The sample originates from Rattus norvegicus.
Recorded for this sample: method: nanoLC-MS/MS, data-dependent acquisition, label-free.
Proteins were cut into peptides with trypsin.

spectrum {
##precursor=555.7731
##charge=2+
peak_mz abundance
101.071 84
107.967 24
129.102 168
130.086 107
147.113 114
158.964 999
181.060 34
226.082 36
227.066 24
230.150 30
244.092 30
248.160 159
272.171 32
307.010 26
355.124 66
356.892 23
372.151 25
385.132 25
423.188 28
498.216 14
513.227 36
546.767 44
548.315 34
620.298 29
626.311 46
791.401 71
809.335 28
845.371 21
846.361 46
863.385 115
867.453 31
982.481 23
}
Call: QDQIIGADTK, carrying a sodium ion in place of a proton (+21.982 Da) at an undetermined site
Estimated probability: 0.90
Peak annotations:
147.113	y1+
248.160	y2+
513.227	y5+
626.311	y6+
867.453	y8+
982.481	y9+
244.092	b2+
372.151	b3+
863.385	b8+
129.102	y1-H2O+
130.086	y1-NH3+
230.150	y2-H2O+
226.082	b2-H2O+
227.066	b2-NH3+
355.124	b3-NH3+
845.371	b8-H2O+
846.361	b8-NH3+
101.071	a1+
546.767	prec-H2O++